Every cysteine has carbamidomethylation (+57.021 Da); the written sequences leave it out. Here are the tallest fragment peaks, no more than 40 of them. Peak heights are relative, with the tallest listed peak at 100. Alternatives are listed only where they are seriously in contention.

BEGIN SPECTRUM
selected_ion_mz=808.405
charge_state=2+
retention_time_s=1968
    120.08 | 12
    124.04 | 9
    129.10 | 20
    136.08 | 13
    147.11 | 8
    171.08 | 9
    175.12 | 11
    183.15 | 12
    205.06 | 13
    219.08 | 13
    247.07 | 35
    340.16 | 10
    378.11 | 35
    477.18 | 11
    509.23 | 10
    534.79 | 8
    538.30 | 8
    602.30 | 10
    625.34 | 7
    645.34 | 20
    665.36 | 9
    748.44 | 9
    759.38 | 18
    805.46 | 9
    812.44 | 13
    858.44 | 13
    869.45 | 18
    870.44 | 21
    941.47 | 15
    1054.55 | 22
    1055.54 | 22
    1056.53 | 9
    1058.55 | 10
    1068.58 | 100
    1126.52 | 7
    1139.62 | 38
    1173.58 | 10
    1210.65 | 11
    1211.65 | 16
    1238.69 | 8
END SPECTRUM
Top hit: DMMVAPIVNPGQTSR, probable
Modified residues: none
Chemical formula: C67H114N20O22S2
Monoisotopic mass: 1614.7858 Da
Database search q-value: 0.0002
Observed mass: 1614.795 Da
Peak assignments:
ion	m/z
y1	175.12
y6	645.34
y7	759.38
y8	858.44
y10	1068.58
y10++	534.79
y11	1139.62
y12	1238.69
b2	247.07
b3	378.11
b4	477.18
a2	219.08

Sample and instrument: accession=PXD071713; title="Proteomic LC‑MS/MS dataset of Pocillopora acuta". Species sampled: Pocillopora acuta. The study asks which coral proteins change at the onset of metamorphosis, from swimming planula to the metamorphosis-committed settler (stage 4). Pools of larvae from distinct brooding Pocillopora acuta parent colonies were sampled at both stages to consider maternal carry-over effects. The sample: material: whole larvae (pool of 10); time: stage 4 settler. The sample was digested using trypsin. Spectra from Q Exactive HF, fragmentation method HCD.